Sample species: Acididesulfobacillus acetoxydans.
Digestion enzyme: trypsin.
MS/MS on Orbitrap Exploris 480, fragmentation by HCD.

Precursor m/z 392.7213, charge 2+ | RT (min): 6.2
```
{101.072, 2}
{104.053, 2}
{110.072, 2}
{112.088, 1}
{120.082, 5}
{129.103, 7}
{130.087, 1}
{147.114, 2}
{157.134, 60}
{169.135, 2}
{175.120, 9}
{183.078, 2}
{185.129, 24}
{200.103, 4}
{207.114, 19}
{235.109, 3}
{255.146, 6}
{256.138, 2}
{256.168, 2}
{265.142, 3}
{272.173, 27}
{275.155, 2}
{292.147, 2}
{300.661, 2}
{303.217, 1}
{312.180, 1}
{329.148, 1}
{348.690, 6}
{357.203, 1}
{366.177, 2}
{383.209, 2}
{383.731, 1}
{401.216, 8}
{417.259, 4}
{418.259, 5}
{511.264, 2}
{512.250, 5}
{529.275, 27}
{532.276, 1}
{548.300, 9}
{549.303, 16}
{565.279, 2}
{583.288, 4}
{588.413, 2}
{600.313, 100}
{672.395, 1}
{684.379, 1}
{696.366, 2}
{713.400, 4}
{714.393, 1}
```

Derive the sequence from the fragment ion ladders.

Charge 2+ and m/z 392.7213 put the neutral mass of the precursor at 783.428 Da.

y ladder, starting at 19.018 for water plus a proton, read from the C-terminus:
y1 175.120: +156.102 = R
y2 272.173: +97.053 = P
y3 401.216: +129.043 = E
y4 529.275: +128.059 = Q
y5 600.313: +71.038 = A
y6 713.400: +113.087 = L/I
What remains between the final y ion and the whole peptide (MH+)? 71.04 = A

b-ion ladder, read starting at the N-terminus, from a single proton (1.007):
b2 185.129: +184.122 = a gap that may be A + L/I (this step gives no order)
b3 256.168: +71.039 = A

Peptide: ALAQEPR | calculated mass: 783.424 Da. Caveat: nothing in these steps tells L from I.

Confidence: confident, 99%
Matched peaks:
| m/z | ion |
|---|---|
| 175.12 | y1 |
| 272.17 | y2 |
| 401.22 | y3 |
| 529.28 | y4 |
| 265.14 | y4(2+) |
| 600.31 | y5 |
| 300.66 | y5(2+) |
| 713.40 | y6 |
| 357.20 | y6(2+) |
| 185.13 | b2 |
| 256.17 | b3 |
| 255.15 | y2-NH3 |
| 383.21 | y3-H2O |
| 511.26 | y4-H2O |
| 512.25 | y4-NH3 |
| 256.14 | y4-H2O(2+) |
| 583.29 | y5-NH3 |
| 292.15 | y5-NH3(2+) |
| 696.37 | y6-NH3 |
| 348.69 | y6-NH3(2+) |
| 157.13 | a2 |
| 200.10 | internal AQ |
| 329.15 | internal AQE |
| 101.07 | imm. Q |
| 112.09 | imm. R-NH3 |